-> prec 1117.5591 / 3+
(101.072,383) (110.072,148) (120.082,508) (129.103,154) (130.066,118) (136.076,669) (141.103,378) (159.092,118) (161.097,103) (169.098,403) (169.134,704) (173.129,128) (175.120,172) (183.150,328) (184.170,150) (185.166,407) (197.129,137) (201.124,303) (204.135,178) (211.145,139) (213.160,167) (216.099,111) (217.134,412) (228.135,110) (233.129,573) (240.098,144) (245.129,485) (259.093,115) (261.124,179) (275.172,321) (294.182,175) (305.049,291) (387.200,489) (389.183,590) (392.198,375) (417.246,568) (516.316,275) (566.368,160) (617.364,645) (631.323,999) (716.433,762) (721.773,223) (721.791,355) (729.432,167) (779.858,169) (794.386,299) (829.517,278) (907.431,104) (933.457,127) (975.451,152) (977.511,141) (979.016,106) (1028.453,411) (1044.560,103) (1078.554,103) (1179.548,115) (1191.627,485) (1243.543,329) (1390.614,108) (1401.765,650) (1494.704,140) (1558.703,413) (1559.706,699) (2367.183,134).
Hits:
* KVGALPYPSMFPLPFFPAFSQSM[Oxidation]YPFPDR [90%]
Modifications: oxidation on M23
Elemental formula: C163H228N34O39S2
Mass error: +6.3 ppm
Protein: Histone-lysine N-methyltransferase MECOM (MECOM, Q03112)
Species: Homo sapiens
Order not fixed by the main ion series: K1-P6, P8-M10, P12-L13, P14-F16, P17-A18, S20-Q21, S22-M23, P25-F26, P27-D28
Peak annotations:
101.072: Q immonium
120.082: F immonium
136.076: Y immonium
175.120: y1
211.145: b2-17
228.135: int VGA
275.172: b6-17^2
387.200: y3
389.183: y6-17^2
392.198: int PFF
566.368: b6
631.323: y5
729.432: b7
779.858: y13^2
794.386: y6
975.451: y16^2
1028.453: y8
1044.560: b10
1179.548: y10-64
1191.627: b11
1243.543: y10
1390.614: y11
1401.765: b13
1494.704: y13-64
1558.703: y13
1559.706: y13 M+1

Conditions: Material from Homo sapiens was analysed. Proteolytic enzyme: trypsin. MS2 fragmentation method: HCD.